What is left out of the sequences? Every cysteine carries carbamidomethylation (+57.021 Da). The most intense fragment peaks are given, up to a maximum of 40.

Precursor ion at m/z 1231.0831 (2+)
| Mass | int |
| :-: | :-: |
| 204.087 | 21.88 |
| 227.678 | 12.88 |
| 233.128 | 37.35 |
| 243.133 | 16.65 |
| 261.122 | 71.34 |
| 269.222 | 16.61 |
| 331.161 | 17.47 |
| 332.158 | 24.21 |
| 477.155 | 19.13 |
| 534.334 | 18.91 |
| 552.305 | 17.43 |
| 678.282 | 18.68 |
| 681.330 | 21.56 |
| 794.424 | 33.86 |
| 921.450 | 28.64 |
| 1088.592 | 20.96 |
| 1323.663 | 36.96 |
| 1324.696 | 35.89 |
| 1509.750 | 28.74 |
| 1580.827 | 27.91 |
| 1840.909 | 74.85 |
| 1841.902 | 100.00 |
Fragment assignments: 552.31 y_4, 794.42 y_6, 1323.66 y_12, 1509.75 y_13, 1580.83 y_14, 1840.91 y_16, 332.16 int(APY), 1841.90 y_16 iso1
Likeliest peptide: YDDGVAPYAWNGSSAILEEYLK (90%)
Modifications: none
Chemical formula: C113H161N25O37
Bond coverage: 6 of 21
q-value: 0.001
Neutral mass: 2460.152 Da
Order not fixed by the main ion series: Y1-A6, P7-Y8, N11-I16, L17-E18, E19-K22

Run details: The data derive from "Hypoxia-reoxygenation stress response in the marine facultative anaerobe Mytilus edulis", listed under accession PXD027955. The biological material was derived from Mytilus edulis. Recorded for this sample: material: digestive gland mitochondria; extract: phosphoprotein enrichment; treatment: normoxic control. The peptides result from digestion with trypsin. Acquired on Q Exactive.